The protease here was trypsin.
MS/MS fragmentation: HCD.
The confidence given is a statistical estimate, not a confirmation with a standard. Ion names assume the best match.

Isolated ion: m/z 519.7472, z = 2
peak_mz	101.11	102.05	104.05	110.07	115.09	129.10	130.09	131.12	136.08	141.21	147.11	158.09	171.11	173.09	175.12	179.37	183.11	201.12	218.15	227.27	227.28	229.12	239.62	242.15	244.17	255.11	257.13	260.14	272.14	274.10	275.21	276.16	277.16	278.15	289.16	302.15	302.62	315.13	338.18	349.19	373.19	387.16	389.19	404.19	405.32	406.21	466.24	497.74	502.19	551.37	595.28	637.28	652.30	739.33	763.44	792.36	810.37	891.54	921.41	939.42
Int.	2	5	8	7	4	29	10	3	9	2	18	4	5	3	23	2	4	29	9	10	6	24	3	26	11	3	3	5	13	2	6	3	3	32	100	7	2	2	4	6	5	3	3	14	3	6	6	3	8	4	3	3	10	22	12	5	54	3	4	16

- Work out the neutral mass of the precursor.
  Subtract 1.00728 from the m/z and multiply the result by 2: 1037.480 Da.

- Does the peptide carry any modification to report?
  Negative.

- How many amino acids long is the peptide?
  9 residues.

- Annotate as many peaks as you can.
  175.12  y1
338.18  y2
466.24  y3
595.28  y4
652.30  y5
739.33  y6
810.37  y7
939.42  y8
229.12  b2
158.09  y1-NH3
792.36  y7-H2O
921.41  y8-H2O
201.12  a2
274.10  int SGE
315.13  int GEQ
102.05  immonium E
136.08  immonium Y

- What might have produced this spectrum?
  * VEASGEQYR: 0.99

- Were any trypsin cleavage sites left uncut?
  It has none.

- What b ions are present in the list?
  b2.

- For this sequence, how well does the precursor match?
  Using the theoretical m/z of 519.7462, one obtains an error of +2.0 ppm.

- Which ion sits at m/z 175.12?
  The peak at m/z 175.12 comes from y1, that is, the last residue (R), charge 1+.